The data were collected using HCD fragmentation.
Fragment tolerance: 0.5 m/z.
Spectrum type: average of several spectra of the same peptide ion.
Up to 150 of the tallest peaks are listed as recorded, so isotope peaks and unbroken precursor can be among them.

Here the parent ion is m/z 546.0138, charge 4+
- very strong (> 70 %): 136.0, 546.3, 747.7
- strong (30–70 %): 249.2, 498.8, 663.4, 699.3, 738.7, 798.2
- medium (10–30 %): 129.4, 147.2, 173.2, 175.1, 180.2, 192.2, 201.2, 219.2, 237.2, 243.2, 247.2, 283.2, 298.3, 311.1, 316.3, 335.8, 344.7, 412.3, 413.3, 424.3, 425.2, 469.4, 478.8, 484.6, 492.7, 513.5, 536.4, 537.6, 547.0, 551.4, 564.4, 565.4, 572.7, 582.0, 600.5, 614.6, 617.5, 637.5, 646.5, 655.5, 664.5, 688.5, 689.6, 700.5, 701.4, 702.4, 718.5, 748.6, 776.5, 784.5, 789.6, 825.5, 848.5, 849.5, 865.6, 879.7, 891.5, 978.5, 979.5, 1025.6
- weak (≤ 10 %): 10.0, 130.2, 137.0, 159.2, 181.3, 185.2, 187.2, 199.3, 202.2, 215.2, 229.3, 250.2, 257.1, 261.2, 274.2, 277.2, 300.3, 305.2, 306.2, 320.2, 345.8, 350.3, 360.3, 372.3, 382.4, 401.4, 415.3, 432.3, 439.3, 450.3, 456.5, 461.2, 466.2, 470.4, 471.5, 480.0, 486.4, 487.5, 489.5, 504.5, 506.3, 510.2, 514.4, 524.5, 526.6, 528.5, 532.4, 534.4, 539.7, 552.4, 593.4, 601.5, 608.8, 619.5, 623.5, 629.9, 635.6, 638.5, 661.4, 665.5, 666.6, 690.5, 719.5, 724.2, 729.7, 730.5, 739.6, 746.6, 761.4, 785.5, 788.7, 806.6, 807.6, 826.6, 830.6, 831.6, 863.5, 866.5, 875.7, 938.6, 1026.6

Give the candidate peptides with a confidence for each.
YLM[Oxidation]YTPSFHSLHHTQFR
Confidence in the match: 99%

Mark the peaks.
| m/z | ion |
|---|---|
| 136.0 | imm. Y |
| 747.7 | y12++ or b12++ |
| 249.2 | a2 |
| 498.8 | y12+++ or b12+++ |
| 738.7 | b12-H2O++ or y12-H2O++ |
| 699.3 | y11++ |
| 798.2 | y13++ |
| 175.1 | y1 |
| 582.0 | y9++ |
| 688.5 | y5 or b5 |
| 825.5 | y6 |
| 551.4 | y4 |
| 1025.6 | y8 |
| 655.5 | y10++ |
| 879.7 | y14++ |
| 424.3 | b3 |
| 513.5 | y8++ |
| 552.4 | y4 iso1 |
| 277.2 | b2 |
| 450.3 | y3 |
| 938.6 | y7 |
| 826.6 | y6 iso1 |
| 534.4 | y4-NH3 |
| 432.3 | y3-H2O |
| 1026.6 | y8 iso1 |